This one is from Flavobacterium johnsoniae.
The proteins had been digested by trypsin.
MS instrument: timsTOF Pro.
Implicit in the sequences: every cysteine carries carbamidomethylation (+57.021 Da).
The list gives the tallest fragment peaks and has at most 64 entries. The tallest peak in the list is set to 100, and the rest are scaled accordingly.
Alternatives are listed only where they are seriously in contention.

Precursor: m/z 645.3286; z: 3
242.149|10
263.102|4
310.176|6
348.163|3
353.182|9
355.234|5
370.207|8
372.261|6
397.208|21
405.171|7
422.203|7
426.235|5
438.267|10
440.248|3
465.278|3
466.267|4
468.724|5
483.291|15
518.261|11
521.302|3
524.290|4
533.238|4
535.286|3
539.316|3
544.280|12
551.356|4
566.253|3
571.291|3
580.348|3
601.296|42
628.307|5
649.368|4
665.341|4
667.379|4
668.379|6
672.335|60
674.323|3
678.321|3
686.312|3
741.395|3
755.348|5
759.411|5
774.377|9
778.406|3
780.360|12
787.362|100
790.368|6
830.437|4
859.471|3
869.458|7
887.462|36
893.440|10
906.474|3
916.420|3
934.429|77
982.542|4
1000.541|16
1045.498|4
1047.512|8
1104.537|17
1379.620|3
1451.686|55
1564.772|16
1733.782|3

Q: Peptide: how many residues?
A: Number of residues: 18.

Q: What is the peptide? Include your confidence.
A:
1. GALQLPSYGLFDAGFSYK | 99%

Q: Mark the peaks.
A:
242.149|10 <b3>
263.102|4 <internal FD>
310.176|6 <y2>
348.163|3 <none>
353.182|9 <b4-NH3>
355.234|5 <internal LQL>
370.207|8 <b4>
372.261|6 <none>
397.208|21 <y3>
405.171|7 <none>
422.203|7 <none>
426.235|5 <internal QLPS>
438.267|10 <none>
440.248|3 <none>
465.278|3 <b5-H2O>
466.267|4 <b5-NH3>
468.724|5 <none>
483.291|15 <b5>
518.261|11 <internal PSYGL>
521.302|3 <none>
524.290|4 <none>
533.238|4 <none>
535.286|3 <none>
539.316|3 <none>
544.280|12 <y4>
551.356|4 <none>
566.253|3 <none>
571.291|3 <none>
580.348|3 <b6>
601.296|42 <y5>
628.307|5 <none>
649.368|4 <b7-H2O>
665.341|4 <none>
667.379|4 <b7>
668.379|6 <none>
672.335|60 <y6>
674.323|3 <none>
678.321|3 <none>
686.312|3 <none>
741.395|3 <none>
755.348|5 <none>
759.411|5 <none>
774.377|9 <y14-NH3++>
778.406|3 <none>
780.360|12 <none>
787.362|100 <y7>
790.368|6 <none>
830.437|4 <b8>
859.471|3 <a9>
869.458|7 <b9-H2O>
887.462|36 <b9>
893.440|10 <none>
906.474|3 <none>
916.420|3 <y8-H2O>
934.429|77 <y8>
982.542|4 <b10-H2O>
1000.541|16 <b10>
1045.498|4 <none>
1047.512|8 <y9>
1104.537|17 <y10>
1379.620|3 <none>
1451.686|55 <y13>
1564.772|16 <y14>
1733.782|3 <none>

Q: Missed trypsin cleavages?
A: Zero.

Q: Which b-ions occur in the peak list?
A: b3, b4, b5, b6, b7, b8, b9 and b10.

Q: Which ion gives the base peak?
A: Assignment for m/z 787.362: y7, i.e. the last 7 residues (DAGFSYK), charge 1+.

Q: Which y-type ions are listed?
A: y2, y3, y4, y5, y6, y7, y8, y9, y10, y13 and y14.